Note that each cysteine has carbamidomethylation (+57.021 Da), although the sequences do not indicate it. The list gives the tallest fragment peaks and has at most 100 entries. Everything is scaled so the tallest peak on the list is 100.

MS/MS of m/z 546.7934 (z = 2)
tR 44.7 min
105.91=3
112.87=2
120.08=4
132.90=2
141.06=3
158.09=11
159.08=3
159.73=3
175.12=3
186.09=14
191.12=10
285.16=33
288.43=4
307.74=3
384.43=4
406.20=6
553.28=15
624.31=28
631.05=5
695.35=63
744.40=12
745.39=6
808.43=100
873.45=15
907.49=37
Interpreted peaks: 175.12 -> y1 +R | 406.20 -> y4 +SSG | 553.28 -> y5 +F | 624.31 -> y6 +A | 695.35 -> y7 +A | 808.43 -> y8 +L | 907.49 -> y9 +V | 186.09 -> b2 +NA | 285.16 -> b3 +V | 158.09 -> a2 | 120.08 -> immonium F
Plausible peptides: {"NAVLAAFSSGR": "confident"}
Mods: none | Chemical formula: C47H77N15O15 | Theoretical neutral mass: 1091.5724 Da | Precursor error: -0.1 ppm | Matched intensity: 81% | Bond coverage: 7 of 10 | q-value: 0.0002 | Species: Drosophila melanogaster | Order not fixed by the main ion series: N1-A2, S8-G10

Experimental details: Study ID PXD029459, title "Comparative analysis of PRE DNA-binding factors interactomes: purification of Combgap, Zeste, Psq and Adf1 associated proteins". The sample was prepared from Drosophila melanogaster. The protein sample was treated with trypsin for digestion. The mass spectrometer used for acquisition was Orbitrap Fusion Lumos.